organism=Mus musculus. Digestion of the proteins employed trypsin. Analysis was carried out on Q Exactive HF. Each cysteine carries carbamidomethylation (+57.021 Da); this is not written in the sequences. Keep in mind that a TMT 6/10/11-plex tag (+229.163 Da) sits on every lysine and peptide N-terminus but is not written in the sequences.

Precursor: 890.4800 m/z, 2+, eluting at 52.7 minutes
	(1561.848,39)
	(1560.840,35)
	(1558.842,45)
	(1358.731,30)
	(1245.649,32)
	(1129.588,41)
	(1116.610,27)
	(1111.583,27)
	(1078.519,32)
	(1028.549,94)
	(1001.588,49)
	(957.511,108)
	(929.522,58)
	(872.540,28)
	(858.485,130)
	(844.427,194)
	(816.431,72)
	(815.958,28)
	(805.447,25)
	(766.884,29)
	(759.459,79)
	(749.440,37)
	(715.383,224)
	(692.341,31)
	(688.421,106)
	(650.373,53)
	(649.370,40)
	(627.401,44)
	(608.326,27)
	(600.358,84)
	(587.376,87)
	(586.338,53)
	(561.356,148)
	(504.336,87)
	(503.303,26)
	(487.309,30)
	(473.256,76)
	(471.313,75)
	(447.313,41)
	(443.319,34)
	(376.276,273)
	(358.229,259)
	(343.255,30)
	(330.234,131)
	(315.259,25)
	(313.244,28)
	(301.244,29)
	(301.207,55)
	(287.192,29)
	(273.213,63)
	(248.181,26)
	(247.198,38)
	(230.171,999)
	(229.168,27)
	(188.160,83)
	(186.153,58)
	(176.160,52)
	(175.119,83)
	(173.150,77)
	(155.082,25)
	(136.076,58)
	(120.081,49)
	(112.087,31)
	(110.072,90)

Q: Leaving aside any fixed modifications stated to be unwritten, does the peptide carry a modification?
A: Yes. Modification list: oxidation on M9.

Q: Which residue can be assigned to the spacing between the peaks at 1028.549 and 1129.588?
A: The gap is 101.039, which matches threonine (T), residue mass 101.048.

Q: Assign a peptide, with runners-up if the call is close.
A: QLEDELATM(ox)QK
ID confidence: 90%

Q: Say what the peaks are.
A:
  230.171 cleaved tag
  330.234 a1
  358.229 b1
  376.276 y1
  443.319 a2
  471.313 b2
  487.309 y2-NH3
  504.336 y2
  587.376 y3-CH4SO
  600.358 b3
  688.421 y4-CH4SO
  715.383 b4
  759.459 y5-CH4SO
  805.447 y5-H2O
  816.431 a5
  844.427 b5
  858.485 prec-CH4SO 2+
  872.540 y6-CH4SO
  929.522 a6
  957.511 b6
  1001.588 y7-CH4SO
  1028.549 b7
  1111.583 b8-H2O
  1116.610 y8-CH4SO
  1129.588 b8
  1245.649 y9-CH4SO
  1358.731 y10-CH4SO